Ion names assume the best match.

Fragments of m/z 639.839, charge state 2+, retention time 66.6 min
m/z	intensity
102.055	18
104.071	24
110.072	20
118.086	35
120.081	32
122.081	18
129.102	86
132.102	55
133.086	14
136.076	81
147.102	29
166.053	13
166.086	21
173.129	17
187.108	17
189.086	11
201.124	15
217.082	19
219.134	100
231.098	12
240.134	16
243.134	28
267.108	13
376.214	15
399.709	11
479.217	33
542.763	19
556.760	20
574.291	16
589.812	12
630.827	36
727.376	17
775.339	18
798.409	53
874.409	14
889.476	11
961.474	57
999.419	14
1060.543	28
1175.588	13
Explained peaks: 102.055 imm(E), 132.102 y1, 136.076 imm(Y), 187.108 internal-VS, 201.124 y2-H2O, 219.134 y2, 240.134 b2-H2O, 399.709 b7^2, 574.291 b10^2, 630.827 precursor-H2O^2, 727.376 b6, 798.409 b7, 889.476 y8-H2O, 961.474 b8, 1060.543 b9
Shortlist:
* KENQNIAYVSL [near certain]
Calculated mass: 1277.6616 Da
Share of listed intensity explained: 49%
Bonds covered: 5 of 10
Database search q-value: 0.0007
Neutral mass: 1277.663 Da

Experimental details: The biological material was derived from Homo sapiens. Experimental condition: strain: HMy2.C1R transfected with HLA-B*40:02; material: B lymphoblastoid cells; extract: HLA class I-bound peptides (W6/32 immunoaffinity, acid elution). Digestion protocol: none (no protease). Note that the data were acquired on Q Exactive with HCD fragmentation.